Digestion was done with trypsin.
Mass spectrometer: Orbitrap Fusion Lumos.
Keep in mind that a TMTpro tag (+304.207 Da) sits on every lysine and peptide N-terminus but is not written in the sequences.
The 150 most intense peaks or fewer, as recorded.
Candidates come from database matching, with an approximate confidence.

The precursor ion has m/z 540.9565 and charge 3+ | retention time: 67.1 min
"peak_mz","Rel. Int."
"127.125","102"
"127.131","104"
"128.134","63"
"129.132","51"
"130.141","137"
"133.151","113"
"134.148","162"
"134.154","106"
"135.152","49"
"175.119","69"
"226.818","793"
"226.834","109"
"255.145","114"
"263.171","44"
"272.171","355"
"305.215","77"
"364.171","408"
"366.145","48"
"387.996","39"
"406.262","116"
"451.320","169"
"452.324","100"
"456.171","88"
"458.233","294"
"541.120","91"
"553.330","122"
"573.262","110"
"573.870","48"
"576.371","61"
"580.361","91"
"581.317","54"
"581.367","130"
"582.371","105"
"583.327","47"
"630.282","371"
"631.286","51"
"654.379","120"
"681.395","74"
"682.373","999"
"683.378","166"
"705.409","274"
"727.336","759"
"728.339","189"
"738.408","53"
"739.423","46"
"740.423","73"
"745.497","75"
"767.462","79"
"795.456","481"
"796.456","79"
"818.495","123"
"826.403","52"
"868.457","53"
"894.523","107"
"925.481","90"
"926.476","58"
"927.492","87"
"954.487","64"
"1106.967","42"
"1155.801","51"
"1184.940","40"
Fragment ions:
  127.125 reporter ion
  127.131 reporter ion
  128.134 reporter ion
  129.132 reporter ion
  130.141 reporter ion
  133.151 reporter ion
  134.148 reporter ion
  134.154 reporter ion
  135.152 reporter ion
  175.119 y_1
  255.145 y_2-NH3
  272.171 y_2
  305.215 intact tag
  364.171 y_7 2+
  406.262 b_1
  456.171 int(PGDGE)
  458.233 y_4
  553.330 b_2
  573.262 y_5
  630.282 y_6
  631.286 y_6 isotope
  654.379 a_3
  682.373 b_3
  683.378 b_3 isotope
  727.336 y_7
  728.339 y_7 isotope
  767.462 a_4
  795.456 b_4
  796.456 b_4 isotope
  826.403 y_8
  894.523 b_5
Assignment: TFELVPGDGEPR [99%]
PTMs: only the fixed ones
Chemical formula: C66[13C]7H114N16[15N]2O23
Mass error: -0.2 ppm
Intensity explained: 66%
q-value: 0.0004
Measured neutral mass: 1619.848 Da
Stretches of unproven order: G9-E10